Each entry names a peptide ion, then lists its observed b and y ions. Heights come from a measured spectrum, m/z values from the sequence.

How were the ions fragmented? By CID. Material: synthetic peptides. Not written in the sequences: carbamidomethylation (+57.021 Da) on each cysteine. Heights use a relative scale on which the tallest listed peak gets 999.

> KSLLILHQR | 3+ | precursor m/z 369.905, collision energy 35
	(220.62) 200 y3++
	(277.16) 133 y4++
	(303.18) 200 y2
	(333.71) 67 y5++
	(390.25) 100 y6++
	(403.27) 67 b7++
	(440.24) 366 y3
	(442.30) 100 b4
	(446.79) 166 y7++
	(467.30) 33 b8++
	(490.31) 999 y8++
	(553.32) 200 y4
	(555.39) 133 b5
	(666.40) 67 y5

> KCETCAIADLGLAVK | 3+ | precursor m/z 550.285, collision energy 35
	(246.18) 100 y2
	(260.12) 20 b4++
	(300.71) 30 y6++
	(317.22) 170 y3
	(340.13) 30 b5++
	(358.22) 30 y7++
	(375.65) 230 b6++
	(393.74) 200 y8++
	(418.18) 230 b3
	(430.30) 180 y4
	(432.19) 739 b7++
	(450.28) 240 y9++
	(467.71) 549 b8++
	(485.80) 60 y10++
	(487.32) 979 y5
	(519.22) 100 b4
	(525.22) 330 b9++
	(565.82) 20 y11++
	(581.77) 679 b10++
	(600.41) 220 y6
	(610.28) 130 b11++
	(616.34) 20 y12++
	(666.82) 220 b12++
	(679.25) 110 b5
	(680.86) 50 y13++
	(702.34) 340 b13++
	(715.43) 729 y7
	(750.29) 579 b6
	(751.87) 360 b14++
	(760.88) 20 y14++
	(786.47) 999 y8
	(863.38) 220 b7
	(899.56) 160 y9
	(934.41) 20 b8
	(970.59) 40 y10
	(1049.44) 100 b9

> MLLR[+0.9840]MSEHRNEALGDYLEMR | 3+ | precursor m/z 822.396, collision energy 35
	(245.13) 30 b2
	(306.16) 170 y2
	(358.22) 90 b3
	(435.20) 30 y3
	(498.74) 20 y8++
	(515.30) 10 b4
	(548.29) 30 y4
	(578.29) 40 b9++
	(635.31) 40 b10++
	(699.83) 160 b11++
	(711.35) 310 y5
	(733.86) 190 y12++
	(735.35) 170 b12++
	(791.90) 270 b13++
	(802.39) 500 y13++
	(826.38) 20 y6
	(866.91) 100 y14++
	(877.92) 290 b15++
	(883.40) 340 y7
	(910.42) 400 y15++
	(959.45) 30 b16++
	(975.94) 999 y16++
	(996.48) 160 y8
	(999.48) 20 b8
	(1015.99) 30 b17++
	(1054.49) 160 y17++
	(1067.52) 140 y9
	(1080.51) 350 b18++
	(1111.03) 160 y18++
	(1146.03) 30 b19++
	(1155.58) 10 b9
	(1167.57) 10 y19++
	(1196.56) 30 y10
	(1310.60) 50 y11

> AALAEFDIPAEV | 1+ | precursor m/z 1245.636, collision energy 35
	(415.22) 20 y4
	(456.25) 20 b5
	(528.30) 30 y5
	(603.31) 20 b6
	(718.34) 190 b7
	(790.40) 20 y7
	(831.42) 999 b8
	(919.44) 20 y8
	(928.48) 30 b9
	(999.51) 70 b10
	(1128.56) 330 b11
	(1174.60) 20 y11

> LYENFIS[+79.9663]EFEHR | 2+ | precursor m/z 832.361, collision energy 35
	(277.15) 270 b2
	(312.18) 539 y2
	(406.20) 150 b3
	(441.22) 559 y3
	(442.67) 260 y6++
	(499.21) 150 y7++
	(520.24) 270 b4
	(572.74) 529 y8++
	(588.29) 779 y4
	(629.77) 739 y9++
	(667.31) 999 b5
	(694.29) 250 y10++
	(717.33) 779 y5
	(745.31) 280 b11++
	(780.39) 649 b6
	(884.33) 799 y6
	(947.39) 30 b7
	(997.41) 200 y7
	(1076.43) 120 b8
	(1144.48) 210 y8
	(1223.50) 60 b9
	(1258.53) 90 y9
	(1352.54) 30 b10
	(1387.57) 60 y10
	(1489.60) 110 b11

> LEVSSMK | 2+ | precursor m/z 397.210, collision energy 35
	(147.11) 20 y1
	(243.13) 390 b2
	(340.67) 40 y6++
	(342.20) 40 b3
	(365.19) 30 y3
	(452.22) 110 y4
	(551.29) 999 y5
	(647.31) 10 b6
	(680.33) 90 y6

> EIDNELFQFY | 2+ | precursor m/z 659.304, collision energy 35
	(243.13) 90 b2
	(329.15) 599 y2
	(358.16) 20 b3
	(457.21) 380 y3
	(472.20) 20 b4
	(601.25) 390 b5
	(604.28) 999 y4
	(714.33) 799 b6
	(717.36) 310 y5
	(846.40) 30 y6
	(861.40) 350 b7
	(960.45) 40 y7
	(989.46) 739 b8
	(1075.47) 40 y8
	(1136.53) 539 b9

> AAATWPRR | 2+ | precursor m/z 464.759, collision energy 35
	(143.08) 136 b2
	(175.12) 579 y1
	(214.12) 148 b3
	(307.68) 259 y4++
	(315.17) 247 b4
	(331.22) 37 y2
	(358.20) 358 y5++
	(377.70) 12 b7++
	(393.72) 604 y6++
	(428.27) 999 y3
	(429.24) 530 y7++
	(501.25) 74 b5
	(598.30) 160 b6
	(614.35) 284 y4
	(715.40) 123 y5
	(754.40) 691 b7
	(786.44) 74 y6